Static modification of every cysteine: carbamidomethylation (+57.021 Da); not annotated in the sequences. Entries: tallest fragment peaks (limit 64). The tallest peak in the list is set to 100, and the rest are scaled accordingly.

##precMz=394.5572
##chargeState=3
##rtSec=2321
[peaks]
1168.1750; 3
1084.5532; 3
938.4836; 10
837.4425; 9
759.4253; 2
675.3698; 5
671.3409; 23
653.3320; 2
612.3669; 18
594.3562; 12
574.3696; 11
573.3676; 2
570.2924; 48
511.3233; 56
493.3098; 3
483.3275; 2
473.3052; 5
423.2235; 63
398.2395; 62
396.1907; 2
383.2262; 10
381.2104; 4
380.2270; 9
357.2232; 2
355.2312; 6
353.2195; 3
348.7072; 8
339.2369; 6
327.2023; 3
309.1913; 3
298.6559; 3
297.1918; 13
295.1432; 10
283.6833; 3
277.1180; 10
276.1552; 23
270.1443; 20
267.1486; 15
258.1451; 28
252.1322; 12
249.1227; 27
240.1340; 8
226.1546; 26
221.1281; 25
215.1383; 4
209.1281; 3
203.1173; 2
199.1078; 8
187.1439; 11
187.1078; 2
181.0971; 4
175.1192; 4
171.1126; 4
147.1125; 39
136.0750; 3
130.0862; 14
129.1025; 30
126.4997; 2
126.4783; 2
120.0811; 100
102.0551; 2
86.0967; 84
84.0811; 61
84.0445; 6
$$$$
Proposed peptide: KPTALTFFEK
Confidence: 0.99
Mods: none | Formula: C57H88N12O15 | Calculated mass: 1180.6492 Da | Mass error: +0.5 ppm | Source protein: Modin (SMACR_07734, A0A8S8ZJ22) | Position in protein: 635-644
Assigned peaks: imm E-H2O = 84.0445 | imm K-NH3 = 84.0811 | imm L/I = 86.0967 | imm E = 102.0551 | imm F = 120.0811 | y1-H2O+ = 129.1025 | y1-NH3+ = 130.0862 | y1+ = 147.1125 | int. PT-CO = 171.1126 | int. PT-H2O = 181.0971 | int. LT-CO = 187.1439 | int. PT = 199.1078 | b2-NH3+ = 209.1281 | int. LT = 215.1383 | int. TF-CO = 221.1281 | b2+ = 226.1546 | int. TF = 249.1227 | int. PTA-H2O = 252.1322 | y2-H2O+ = 258.1451 | int. FF-CO = 267.1486 | int. PTA = 270.1443 | y2+ = 276.1552 | int. FE = 277.1180 | int. FF = 295.1432 | b3-H2O+ = 309.1913 | b3+ = 327.2023 | b7++ = 380.2270 | b4-NH3+ = 381.2104 | int. PTAL = 383.2262 | int. TFF = 396.1907 | b4+ = 398.2395 | y3+ = 423.2235 | a5+ = 483.3275 | b5-H2O+ = 493.3098 | b5+ = 511.3233 | y4+ = 570.2924 | b6-H2O+ = 594.3562 | b6+ = 612.3669 | y5-H2O+ = 653.3320 | y5+ = 671.3409 | y7-H2O+ = 837.4425

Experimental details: Sample from Sordaria macrospora. Conditions of this sample: strain: R19027 (wild type); genotype: wild type; genome: PRJNA391581; material: mycelium; time: 7 days; medium: BMM liquid medium; method: trypsin digestion, pH 8. Digested with trypsin.